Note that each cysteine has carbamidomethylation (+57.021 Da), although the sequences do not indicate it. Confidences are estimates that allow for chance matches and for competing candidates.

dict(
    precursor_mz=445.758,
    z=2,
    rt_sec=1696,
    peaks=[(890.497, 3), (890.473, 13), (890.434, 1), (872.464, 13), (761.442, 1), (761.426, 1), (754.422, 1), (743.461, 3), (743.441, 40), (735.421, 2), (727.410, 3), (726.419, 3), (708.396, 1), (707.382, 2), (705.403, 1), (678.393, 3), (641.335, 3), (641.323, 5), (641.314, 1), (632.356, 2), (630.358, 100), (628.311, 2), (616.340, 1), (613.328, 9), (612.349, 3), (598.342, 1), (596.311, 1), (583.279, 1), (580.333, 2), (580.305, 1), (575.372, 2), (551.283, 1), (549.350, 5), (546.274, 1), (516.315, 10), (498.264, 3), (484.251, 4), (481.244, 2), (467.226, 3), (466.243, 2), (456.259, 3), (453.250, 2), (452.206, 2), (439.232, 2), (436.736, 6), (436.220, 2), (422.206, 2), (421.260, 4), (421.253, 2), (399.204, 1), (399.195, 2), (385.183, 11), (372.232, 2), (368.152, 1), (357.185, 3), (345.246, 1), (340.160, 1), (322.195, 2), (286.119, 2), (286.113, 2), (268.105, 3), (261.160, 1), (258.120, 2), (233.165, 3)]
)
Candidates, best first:
#1 FLNGNVVK, 99%
Chemical formula: C41H67N11O11
Intensity explained: 57%
Observed mass: 889.501 Da
Order not shown by the fragments: G4-N5, V6-K8
Labelled peaks: 345.246 y3 +VVK | 516.315 y5 +GN | 630.358 y6 +N | 743.441 y7 +L | 261.160 b2 +FL | 613.328 y6-NH3 | 726.419 y7-NH3 | 628.311 b6-NH3 | 233.165 a2 | 286.113 internal NGN | 385.183 internal NGNV

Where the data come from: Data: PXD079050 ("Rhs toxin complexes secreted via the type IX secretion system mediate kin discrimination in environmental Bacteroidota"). The sample analysed here came from Chryseobacterium nematophagum. The sample: material: culture supernatant (secreted proteins); genotype: wild type; time: overnight culture; extract: TCA precipitation. Peptides were produced with trypsin as the protease. The mass spectrometer was timsTOF HT.